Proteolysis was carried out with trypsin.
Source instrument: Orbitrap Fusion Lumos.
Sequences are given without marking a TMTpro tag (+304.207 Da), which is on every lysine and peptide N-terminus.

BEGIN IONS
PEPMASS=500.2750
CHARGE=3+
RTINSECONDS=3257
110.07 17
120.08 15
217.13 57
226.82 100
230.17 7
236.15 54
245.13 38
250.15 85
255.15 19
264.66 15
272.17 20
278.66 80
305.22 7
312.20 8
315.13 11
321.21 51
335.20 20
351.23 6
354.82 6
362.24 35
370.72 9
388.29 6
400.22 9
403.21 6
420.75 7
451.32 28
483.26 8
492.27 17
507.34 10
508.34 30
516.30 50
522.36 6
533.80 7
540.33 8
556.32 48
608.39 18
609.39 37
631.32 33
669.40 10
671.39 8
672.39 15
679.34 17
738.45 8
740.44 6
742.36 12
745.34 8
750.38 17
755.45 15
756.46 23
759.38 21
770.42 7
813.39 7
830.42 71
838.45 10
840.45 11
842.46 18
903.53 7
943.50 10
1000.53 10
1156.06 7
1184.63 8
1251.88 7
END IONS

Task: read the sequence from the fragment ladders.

Given a precursor m/z of 500.2750 and a charge of 3+, the neutral mass equals 1497.803 Da.

y ions in order from the C-terminus, measured from water plus a proton (19.018):
y2 272.17: +253.15 = possibly P + R
y3 403.21: +131.04 = M
y4 516.30: +113.09 = L/I
y5 631.32: +115.02 = D
y6 759.38: +128.06 = Q
y7 830.42: +71.04 = A
y8 943.50: +113.08 = L/I
y9 1000.53: +57.03 = G
Whole peptide (MH+) minus the last y ion: 498.28 = possibly G + H, after taking off the terminal +304.21

The b series goes from the N-terminus, and its starting value is a proton (1.007):
b1 362.24: +361.23 = G with the terminal +304.21
b3 556.32: +194.08 = possibly G + H
b4 669.40: +113.08 = L/I
b5 740.44: +71.04 = A

Given the precursor mass, the b ion at 362.24 and the y ion at 1000.53 break bonds that are 137.05 apart: H

From these steps alone: GHGLAQDLM[gap 253.15]. Any L could be I.

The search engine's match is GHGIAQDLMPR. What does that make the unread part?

PR accounts for the 253.15 gap (calc. 253.154).
Whole peptide: calculated 1497.805 Da, measured 1497.803.

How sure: almost certain
Fragment annotation: 110.07 is immonium H, 250.15 is b(2)^2, 255.15 is y(2)-NH3, 272.17 is y(2), 278.66 is b(3)^2, 305.22 is tag ion, 315.13 is internal-AQD, 335.20 is b(4)^2, 362.24 is b(1), 370.72 is b(5)^2, 403.21 is y(3), 483.26 is b(7)-H2O^2, 492.27 is b(7)^2, 516.30 is y(4), 556.32 is b(3), 631.32 is y(5), 669.40 is b(4), 740.44 is b(5), 742.36 is y(6)-NH3, 759.38 is y(6), 813.39 is y(7)-NH3, 830.42 is y(7), 943.50 is y(8), 1000.53 is y(9)